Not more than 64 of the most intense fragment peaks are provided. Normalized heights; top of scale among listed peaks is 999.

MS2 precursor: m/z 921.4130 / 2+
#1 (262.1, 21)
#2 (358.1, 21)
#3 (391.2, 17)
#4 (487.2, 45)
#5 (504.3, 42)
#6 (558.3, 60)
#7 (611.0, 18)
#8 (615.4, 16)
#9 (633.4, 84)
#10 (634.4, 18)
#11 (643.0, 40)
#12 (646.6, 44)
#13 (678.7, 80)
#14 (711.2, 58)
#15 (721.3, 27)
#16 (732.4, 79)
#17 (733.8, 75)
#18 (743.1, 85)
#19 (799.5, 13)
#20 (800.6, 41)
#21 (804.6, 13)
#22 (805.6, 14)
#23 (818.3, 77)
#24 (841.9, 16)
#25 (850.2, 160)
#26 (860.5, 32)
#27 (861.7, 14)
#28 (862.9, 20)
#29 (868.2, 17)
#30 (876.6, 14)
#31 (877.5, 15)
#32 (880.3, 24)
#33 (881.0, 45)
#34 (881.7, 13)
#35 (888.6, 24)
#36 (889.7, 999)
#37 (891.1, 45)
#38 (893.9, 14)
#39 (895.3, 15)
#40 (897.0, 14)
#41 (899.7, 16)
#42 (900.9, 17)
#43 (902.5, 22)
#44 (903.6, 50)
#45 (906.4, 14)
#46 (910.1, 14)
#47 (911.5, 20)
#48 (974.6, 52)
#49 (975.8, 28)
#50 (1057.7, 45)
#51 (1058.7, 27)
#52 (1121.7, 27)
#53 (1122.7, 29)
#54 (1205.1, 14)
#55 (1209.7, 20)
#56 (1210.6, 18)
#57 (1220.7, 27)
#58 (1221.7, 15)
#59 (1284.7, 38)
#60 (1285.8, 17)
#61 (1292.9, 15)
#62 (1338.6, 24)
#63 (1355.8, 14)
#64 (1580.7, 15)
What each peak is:
ion	m/z
y2	262.1
y3	391.2
y4	504.3
y5	633.4
y6	732.4
y7	860.5
y8	974.6
y9	1121.7
y10	1284.7
y10^2+	643.0
y11^2+	678.7
y12^2+	743.1
y13^2+	800.6
b3	358.1
b4	487.2
b5	558.3
b6	721.3
b10	1209.7
b11	1338.6
b13	1580.7
y14^2+ or b7-H2O	850.2
y5 isotope	634.4
y8 isotope	975.8
b10 isotope	1210.6
y10 isotope	1285.8
Leading candidate: (fo)-DVDEAYM(ox)NKVELESR
Estimated probability: 90%
Molecular formula: C76H120N20O31S | Calculated monoisotopic mass: 1840.8149 Da | Intensity explained: 36% | Backbone bonds with an ion: 12 of 14 | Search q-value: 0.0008 | Protein match: Keratin, type II cytoskeletal 8 (KRT8, P05787) | Order not shown by the fragments: D1-V2, S14-R15

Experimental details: The sample material stems from Homo sapiens. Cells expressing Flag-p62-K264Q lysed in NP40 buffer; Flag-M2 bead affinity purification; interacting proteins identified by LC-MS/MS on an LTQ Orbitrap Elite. Cleavage enzyme: trypsin. Which instrument and fragmentation? LTQ Orbitrap Elite and CID. Fragments were measured at unit resolution, so match them within 0.5 m/z.